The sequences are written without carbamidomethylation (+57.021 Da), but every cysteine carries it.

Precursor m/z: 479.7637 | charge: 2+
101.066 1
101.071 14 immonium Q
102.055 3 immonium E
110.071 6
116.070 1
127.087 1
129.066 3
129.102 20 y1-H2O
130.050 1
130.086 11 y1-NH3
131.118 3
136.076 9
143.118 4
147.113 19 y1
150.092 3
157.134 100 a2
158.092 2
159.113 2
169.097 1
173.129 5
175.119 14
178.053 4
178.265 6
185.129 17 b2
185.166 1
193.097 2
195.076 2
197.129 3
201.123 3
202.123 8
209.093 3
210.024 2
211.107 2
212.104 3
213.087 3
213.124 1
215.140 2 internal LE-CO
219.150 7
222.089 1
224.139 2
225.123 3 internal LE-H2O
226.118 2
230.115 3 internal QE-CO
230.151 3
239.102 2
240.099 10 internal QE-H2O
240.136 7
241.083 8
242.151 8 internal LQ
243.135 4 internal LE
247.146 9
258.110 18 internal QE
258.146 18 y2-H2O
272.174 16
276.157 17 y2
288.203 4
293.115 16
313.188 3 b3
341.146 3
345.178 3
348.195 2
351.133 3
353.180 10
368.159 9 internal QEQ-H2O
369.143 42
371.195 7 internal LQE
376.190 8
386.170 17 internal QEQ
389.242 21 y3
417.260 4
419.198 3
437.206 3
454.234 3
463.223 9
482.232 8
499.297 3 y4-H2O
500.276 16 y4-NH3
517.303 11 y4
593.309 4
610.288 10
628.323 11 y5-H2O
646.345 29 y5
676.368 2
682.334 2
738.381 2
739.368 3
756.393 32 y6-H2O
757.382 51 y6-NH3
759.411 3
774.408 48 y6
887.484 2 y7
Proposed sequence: ALQEQLEK
Probability correct: 99%
Close rivals: -
Chemical formula: C41H71N11O15
Calculated monoisotopic mass: 957.5131 Da
Precursor mass error: -0.3 ppm
Cleavages seen: 7 of 7
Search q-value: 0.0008
Taxon: Mus musculus
Observed mass: 957.513 Da
Residues the ladder does not order: none

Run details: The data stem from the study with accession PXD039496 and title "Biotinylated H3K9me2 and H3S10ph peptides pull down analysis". Taxon: Mus musculus. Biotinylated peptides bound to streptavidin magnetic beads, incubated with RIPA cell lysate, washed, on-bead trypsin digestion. The sample: strain: EGFP-SSC cell line; material: spermatogonial stem cell lysate; time: 48 h differentiation co-culture; extract: biotin-streptavidin peptide pull-down, on-bead digest. Peptides were produced with trypsin as the protease. Tandem mass spectra were obtained on Orbitrap Fusion Lumos. Multiply charged fragments may be listed at their singly charged m/z, since the data were charge-deconvoluted.